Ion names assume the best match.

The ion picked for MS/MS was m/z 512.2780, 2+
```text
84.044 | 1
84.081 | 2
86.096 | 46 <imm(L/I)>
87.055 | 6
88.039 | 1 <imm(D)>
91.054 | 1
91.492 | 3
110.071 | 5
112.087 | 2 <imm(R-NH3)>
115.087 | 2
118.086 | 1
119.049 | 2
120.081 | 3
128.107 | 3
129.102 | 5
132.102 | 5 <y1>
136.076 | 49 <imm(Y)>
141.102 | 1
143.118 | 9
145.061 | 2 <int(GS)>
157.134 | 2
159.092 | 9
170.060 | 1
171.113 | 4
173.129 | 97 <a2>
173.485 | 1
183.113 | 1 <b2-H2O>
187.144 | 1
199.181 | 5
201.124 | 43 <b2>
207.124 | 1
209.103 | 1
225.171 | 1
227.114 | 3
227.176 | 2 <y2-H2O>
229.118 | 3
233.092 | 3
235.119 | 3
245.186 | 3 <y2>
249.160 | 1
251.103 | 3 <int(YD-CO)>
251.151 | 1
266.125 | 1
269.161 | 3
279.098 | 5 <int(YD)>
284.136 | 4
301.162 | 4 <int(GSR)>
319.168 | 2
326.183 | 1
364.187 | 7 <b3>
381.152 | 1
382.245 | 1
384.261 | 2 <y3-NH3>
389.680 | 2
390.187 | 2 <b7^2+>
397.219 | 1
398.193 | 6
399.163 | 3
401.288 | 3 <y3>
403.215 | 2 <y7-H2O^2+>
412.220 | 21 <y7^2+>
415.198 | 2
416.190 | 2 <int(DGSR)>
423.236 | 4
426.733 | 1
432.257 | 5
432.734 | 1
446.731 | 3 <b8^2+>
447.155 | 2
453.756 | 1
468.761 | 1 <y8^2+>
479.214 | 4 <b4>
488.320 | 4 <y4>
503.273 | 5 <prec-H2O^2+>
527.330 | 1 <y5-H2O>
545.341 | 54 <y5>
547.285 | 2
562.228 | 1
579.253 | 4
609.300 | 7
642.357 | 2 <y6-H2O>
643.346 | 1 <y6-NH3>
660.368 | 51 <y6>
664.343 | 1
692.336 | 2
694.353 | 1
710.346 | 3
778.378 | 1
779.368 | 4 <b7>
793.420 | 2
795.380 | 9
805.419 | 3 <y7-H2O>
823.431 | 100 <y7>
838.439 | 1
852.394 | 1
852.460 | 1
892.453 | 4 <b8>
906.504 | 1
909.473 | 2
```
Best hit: SLYDGSRLL
How sure: 0.99
Mods: none
Calculated mass: 1022.5397 Da
Backbone bonds with an ion: 8 of 8
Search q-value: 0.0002
Source protein: von Willebrand factor A domain-containing protein 8 (VWA8, A3KMH1)
Protein positions: 537-545
Organism: Homo sapiens
Precursor neutral mass: 1022.541 Da
Order not fixed by the main ion series: none
Probable second peptide in the scan: DLWGEPHAV, charge 2, m/z 512.25; its peaks: y1 118.086, b2 229.118, y3 326.183, b3 415.198, y4 423.236, y6 609.300, y7 795.380

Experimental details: Source species: Homo sapiens. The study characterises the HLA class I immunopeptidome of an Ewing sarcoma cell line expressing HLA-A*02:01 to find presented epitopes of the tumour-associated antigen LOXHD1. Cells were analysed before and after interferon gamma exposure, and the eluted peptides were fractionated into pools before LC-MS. Recorded for this sample: run type: fraction series; strain: SK-N-MC expressing HLA-A*02:01; material: cells; health: Ewing sarcoma; treatment: interferon gamma; dose: 100 IU/mL; time: 24 h; extract: HLA class I peptides (bb7.2 immunoprecipitation); fraction: 1. Enzyme: none (no digestion step). Spectra were acquired by HCD fragmentation; the instrument was Orbitrap Fusion.